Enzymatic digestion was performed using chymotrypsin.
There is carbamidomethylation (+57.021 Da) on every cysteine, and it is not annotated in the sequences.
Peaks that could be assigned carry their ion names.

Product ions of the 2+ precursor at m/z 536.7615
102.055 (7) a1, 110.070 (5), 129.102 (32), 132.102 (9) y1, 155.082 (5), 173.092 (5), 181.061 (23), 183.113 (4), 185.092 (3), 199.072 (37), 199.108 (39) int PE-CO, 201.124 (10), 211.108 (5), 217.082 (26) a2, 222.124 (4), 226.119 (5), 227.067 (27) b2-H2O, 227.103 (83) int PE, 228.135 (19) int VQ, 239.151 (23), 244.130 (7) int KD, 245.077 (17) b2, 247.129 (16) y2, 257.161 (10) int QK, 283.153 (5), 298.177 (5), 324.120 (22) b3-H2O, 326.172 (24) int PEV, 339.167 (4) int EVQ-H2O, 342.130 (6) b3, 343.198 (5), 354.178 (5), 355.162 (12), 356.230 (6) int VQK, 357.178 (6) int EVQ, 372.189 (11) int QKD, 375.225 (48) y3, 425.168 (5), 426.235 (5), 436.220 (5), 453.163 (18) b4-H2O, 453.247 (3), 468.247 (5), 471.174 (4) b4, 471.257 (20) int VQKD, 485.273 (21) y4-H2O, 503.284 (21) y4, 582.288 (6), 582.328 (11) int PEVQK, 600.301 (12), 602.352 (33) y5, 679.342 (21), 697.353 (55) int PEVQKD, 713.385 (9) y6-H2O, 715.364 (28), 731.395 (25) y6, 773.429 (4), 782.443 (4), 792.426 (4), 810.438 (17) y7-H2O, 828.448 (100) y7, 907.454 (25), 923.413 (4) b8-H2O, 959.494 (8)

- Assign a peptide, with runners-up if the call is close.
  EDPEVQKDL (99%)

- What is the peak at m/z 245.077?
  Assignment for m/z 245.077: b2, i.e. the first 2 residues (ED), charge 1+.